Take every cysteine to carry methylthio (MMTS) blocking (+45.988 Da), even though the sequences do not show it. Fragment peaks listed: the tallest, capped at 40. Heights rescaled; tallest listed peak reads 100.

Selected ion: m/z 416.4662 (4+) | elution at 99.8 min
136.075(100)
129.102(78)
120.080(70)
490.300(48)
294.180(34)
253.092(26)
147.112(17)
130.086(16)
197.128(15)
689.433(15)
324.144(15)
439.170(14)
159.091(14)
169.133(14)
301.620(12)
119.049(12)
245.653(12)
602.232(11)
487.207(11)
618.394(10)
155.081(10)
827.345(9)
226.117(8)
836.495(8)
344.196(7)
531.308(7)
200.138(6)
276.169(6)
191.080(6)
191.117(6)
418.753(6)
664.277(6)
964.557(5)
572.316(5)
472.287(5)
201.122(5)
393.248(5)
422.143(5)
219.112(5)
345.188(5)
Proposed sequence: YWHDPGAFAKPVFK [0.99]
Chemical formula: C83H111N19O18
Calculated monoisotopic mass: 1661.8354 Da
Bonds covered: 10 of 13
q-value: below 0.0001
Measured neutral mass: 1661.836 Da
Order taken from the database: Y1-H3, G6-A7
Ion assignments: Imm-Y (136.08) | y1-H2O (129.10) | Imm-F (120.08) | y4 (490.30) | y2 (294.18) | int HD (253.09) | y1 (147.11) | y1-NH3 (130.09) | y3^2 (197.13) | y6 (689.43) | int WH (324.14) | int WHD (439.17) | Imm-W (159.09) | b4^2 (301.62) | y4^2 (245.65) | b4 (602.23) | b3 (487.21) | y5 (618.39) | int PG (155.08) | b7 (827.35) | int PGA (226.12) | y7 (836.50) | int PVF (344.20) | y10^2 (531.31) | int AK (200.14) | y2-H2O (276.17) | int AF-CO (191.12) | y7^2 (418.75) | y9 (964.56) | int PGAFAK (572.32) | y4-H2O (472.29) | y3 (393.25) | int AF (219.11)

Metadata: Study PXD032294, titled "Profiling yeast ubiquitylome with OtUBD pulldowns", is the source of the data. Sample source (organism): Saccharomyces cerevisiae. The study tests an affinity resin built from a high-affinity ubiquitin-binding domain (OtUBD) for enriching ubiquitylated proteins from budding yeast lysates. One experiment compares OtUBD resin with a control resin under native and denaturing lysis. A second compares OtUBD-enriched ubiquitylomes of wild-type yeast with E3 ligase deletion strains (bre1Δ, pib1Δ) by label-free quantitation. enzyme=trypsin. The instrument was Q Exactive.